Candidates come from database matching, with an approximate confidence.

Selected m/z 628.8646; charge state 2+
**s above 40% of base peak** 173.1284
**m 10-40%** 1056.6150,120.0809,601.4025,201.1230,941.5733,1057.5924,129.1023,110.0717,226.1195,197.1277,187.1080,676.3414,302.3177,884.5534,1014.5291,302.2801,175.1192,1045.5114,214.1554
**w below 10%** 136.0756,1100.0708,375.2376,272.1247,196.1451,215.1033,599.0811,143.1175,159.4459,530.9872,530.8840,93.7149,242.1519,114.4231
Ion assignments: 175.12 -> y1 +R; 375.24 -> y3 +VT; 601.40 -> y5 +LI; 884.55 -> y8 +PSV; 941.57 -> y9 +G; 1056.62 -> y10 +D; 201.12 -> b2 +SI; 173.13 -> a2; 187.11 -> internal SV
Top hit: SIDGPSVLIVTR
Probability correct: 0.99
Not ruled out: nothing close
Modified residues: none
Molecular formula: C55H97N15O18
Calculated monoisotopic mass: 1255.7136 Da
Precursor mass error: +0.8 ppm
Intensity explained: 47%
Bonds covered: 6 of 11
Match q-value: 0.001
Order not shown by the fragments: S1-I2, P5-V7, V10-T11

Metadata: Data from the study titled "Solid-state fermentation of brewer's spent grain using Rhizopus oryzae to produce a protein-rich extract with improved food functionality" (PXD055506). Organisms in this study: Hordeum vulgare and Rhizopus arrhizus. Sample details: treatment: solid-state fermentation with Rhizopus oryzae; material: brewer's spent grain. The digestion used trypsin. Instrument: Q Exactive HF; fragmentation: HCD.